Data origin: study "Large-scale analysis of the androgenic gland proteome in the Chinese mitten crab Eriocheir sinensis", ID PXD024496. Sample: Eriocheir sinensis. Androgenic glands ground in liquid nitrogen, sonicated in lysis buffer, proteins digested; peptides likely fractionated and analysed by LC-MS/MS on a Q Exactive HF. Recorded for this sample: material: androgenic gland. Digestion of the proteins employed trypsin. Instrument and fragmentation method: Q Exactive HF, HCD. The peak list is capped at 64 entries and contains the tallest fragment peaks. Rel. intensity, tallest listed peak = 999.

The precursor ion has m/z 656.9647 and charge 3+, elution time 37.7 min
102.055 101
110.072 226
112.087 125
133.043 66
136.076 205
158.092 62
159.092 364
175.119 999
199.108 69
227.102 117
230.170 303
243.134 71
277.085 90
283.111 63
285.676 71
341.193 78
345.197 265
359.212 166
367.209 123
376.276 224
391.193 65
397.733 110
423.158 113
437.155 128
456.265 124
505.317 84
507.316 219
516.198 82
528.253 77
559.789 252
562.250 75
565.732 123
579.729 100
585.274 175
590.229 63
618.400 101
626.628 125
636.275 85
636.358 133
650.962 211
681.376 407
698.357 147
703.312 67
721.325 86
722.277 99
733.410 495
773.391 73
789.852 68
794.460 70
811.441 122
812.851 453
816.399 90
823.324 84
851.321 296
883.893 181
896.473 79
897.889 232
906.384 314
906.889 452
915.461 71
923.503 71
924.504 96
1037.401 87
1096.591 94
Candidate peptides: no reliable match